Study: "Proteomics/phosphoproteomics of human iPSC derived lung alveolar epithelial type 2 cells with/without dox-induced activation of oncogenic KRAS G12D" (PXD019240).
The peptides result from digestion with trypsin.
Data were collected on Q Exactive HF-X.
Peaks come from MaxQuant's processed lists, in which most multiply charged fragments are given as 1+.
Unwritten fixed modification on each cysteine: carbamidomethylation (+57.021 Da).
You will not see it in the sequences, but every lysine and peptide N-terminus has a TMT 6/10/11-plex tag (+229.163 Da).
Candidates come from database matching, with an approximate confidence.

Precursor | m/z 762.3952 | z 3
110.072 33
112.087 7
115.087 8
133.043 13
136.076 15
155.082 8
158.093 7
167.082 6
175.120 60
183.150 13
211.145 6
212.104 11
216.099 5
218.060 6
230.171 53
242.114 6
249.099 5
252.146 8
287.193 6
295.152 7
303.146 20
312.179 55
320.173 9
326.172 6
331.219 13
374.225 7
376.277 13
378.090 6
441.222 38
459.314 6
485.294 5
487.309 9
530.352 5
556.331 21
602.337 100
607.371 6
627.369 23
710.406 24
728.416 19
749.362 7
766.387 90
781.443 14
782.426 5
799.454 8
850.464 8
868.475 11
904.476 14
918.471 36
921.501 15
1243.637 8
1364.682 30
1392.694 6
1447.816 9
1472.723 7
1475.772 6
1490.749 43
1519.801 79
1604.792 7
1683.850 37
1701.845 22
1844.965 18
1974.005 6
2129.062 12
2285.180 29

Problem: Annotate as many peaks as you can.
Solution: 110.072: imm H | 112.087: imm R-NH3 | 136.076: imm Y | 158.093: y1-NH3 | 175.120: y1 | 183.150: internal-PL-CO | 211.145: internal-PL | 230.171: cleaved tag | 287.193: b1 | 295.152: y2-NH3 | 312.179: y2 | 320.173: internal-YR | 326.172: internal-DPI | 374.225: b2 | 441.222: y3 | 459.314: a3 | 487.309: b3 | 602.337: b4 | 749.362: y6-NH3 | 766.387: y6 | 904.476: b6-NH3 | 921.501: b6 | 1364.682: y12 | 1519.801: b12 | 1683.850: y14 | 1844.965: b15 | 1974.005: b16 | 2285.180: parent

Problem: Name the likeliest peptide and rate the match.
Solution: GSLDYRPLTTADPIDEHR
ID confidence: firm

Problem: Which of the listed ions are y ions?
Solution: y1, y2, y3, y6, y12 and y14.

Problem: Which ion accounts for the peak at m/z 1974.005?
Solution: You are looking at b16 at m/z 1974.005, which corresponds to the first 16 residues (GSLDYRPLTTADPIDE), charge 1+.

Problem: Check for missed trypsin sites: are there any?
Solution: Zero missed sites.